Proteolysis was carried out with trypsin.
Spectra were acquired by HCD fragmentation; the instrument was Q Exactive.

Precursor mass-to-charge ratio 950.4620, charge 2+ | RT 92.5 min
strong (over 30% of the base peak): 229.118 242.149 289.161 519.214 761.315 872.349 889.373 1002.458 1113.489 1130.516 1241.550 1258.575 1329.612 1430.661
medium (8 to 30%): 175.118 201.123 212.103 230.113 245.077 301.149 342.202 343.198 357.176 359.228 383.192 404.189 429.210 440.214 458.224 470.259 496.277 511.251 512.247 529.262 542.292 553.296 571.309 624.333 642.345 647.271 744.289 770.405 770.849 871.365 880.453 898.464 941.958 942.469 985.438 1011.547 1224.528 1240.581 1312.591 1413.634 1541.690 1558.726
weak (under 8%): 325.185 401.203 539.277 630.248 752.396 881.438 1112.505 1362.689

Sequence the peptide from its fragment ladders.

For precursor m/z 950.4620 and charge 2+: neutral mass 1898.909 Da.

We read the y series from the C-terminus, starting from water plus a proton (19.018):
y1 175.118: +156.100 = R
y2 289.161: +114.043 = N
y3 404.189: +115.028 = D
y4 519.214: +115.025 = D
y5 647.271: +128.057 = Q
y6 761.315: +114.044 = N
y7 889.373: +128.058 = Q
y8 1002.458: +113.085 = L/I
y9 1130.516: +128.058 = Q
y10 1258.575: +128.059 = Q
y11 1329.612: +71.037 = A
y12 1430.661: +101.049 = T
y13 1558.726: +128.065 = Q
Step from the last y ion to MH+: 341.19 = a gap, left open

The b ions, taken from the N-terminus, build up from a proton (1.007):
b2 229.118: +228.111 = a gap consistent with D + L/I, or E + V, or M + P
b3 342.202: +113.084 = L/I
b4 470.259: +128.057 = Q
b5 571.309: +101.050 = T
b6 642.345: +71.036 = A
b7 770.405: +128.060 = Q
b8 898.464: +128.059 = Q
b9 1011.547: +113.083 = L/I

Result: {228.111}LQTAQQLQNQDDNR, incomplete where a mass is shown. L is written for L/I.

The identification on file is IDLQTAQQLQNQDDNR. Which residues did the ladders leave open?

Gap 228.111 -> ID (228.111)
Its calculated mass is 1898.908 Da, and the precursor gives 1898.909.

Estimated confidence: firm
Peak identities: 175.118 y1; 201.123 a2; 212.103 int(QT-H2O); 229.118 b2; 230.113 int(QT); 242.149 int(LQ); 289.161 y2; 301.149 int(QTA); 325.185 int(LQT-H2O); 342.202 b3; 343.198 int(LQT); 357.176 int(DLQ); 404.189 y3; 429.210 int(QTAQ); 458.224 int(DLQT); 470.259 b4; 519.214 y4; 553.296 b5-H2O; 571.309 b5; 624.333 b6-H2O; 630.248 y5-NH3; 642.345 b6; 647.271 y5; 744.289 y6-NH3; 752.396 b7-H2O; 761.315 y6; 770.405 b7; 871.365 y7-H2O; 872.349 y7-NH3; 880.453 b8-H2O; 881.438 b8-NH3; 889.373 y7; 898.464 b8; 985.438 y8-NH3; 1002.458 y8; 1011.547 b9; 1112.505 y9-H2O; 1113.489 y9-NH3; 1130.516 y9; 1241.550 y10-NH3; 1258.575 y10; 1312.591 y11-NH3; 1329.612 y11; 1413.634 y12-NH3; 1430.661 y12; 1541.690 y13-NH3; 1558.726 y13